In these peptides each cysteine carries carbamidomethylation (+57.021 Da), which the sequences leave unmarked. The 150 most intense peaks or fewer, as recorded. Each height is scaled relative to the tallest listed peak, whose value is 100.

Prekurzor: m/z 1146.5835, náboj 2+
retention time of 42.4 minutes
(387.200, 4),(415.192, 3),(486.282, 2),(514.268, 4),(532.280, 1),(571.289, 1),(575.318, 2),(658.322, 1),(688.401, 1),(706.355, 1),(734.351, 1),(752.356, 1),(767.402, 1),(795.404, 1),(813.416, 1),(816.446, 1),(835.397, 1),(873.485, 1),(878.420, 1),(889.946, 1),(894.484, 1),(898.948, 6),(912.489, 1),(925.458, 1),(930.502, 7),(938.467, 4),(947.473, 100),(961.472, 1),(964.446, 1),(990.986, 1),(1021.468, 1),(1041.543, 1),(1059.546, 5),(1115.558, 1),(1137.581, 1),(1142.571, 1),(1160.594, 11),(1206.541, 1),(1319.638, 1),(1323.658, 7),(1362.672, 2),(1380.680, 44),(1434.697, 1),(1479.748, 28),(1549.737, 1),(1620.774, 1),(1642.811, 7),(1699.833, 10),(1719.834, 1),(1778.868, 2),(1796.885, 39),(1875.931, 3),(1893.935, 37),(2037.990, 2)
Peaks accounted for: 575.318 = y5, 688.401 = y6 +L, 873.485 = y8 +GQ, 930.502 = y9 +G, 1059.546 = y10 +E, 1160.594 = y11 +T, 1323.658 = y12 +Y, 1380.680 = y13 +G, 1479.748 = y14 +V, 1642.811 = y15 +Y, 1699.833 = y16 +G, 1796.885 = y17 +P, 898.948 = y17^2+, 1893.935 = y18 +P, 947.473 = y18^2+, 990.986 = y19^2+ +S, 2037.990 = y20 +G, 813.416 = b8, 912.489 = b9 +V, 1362.672 = b13, 1041.543 = y10-H2O, 1778.868 = y17-H2O, 889.946 = y17-H2O^2+, 1875.931 = y18-H2O, 938.467 = y18-H2O^2+, 795.404 = b8-H2O, 1137.581 = precursor-H2O^2+, 514.268 = internal PPGYV, 571.289 = internal PPGYVG
Assignment: [Formyl]-LIGSPPGYVGYTEGGQLTEAVR
Match confidence: favoured

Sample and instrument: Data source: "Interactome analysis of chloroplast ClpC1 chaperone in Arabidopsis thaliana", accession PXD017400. Source species: Arabidopsis thaliana. Experimental condition: material: rosette leaf, StrepTactin affinity eluate. Enzymatic digestion was performed using trypsin. These spectra were measured on Q Exactive.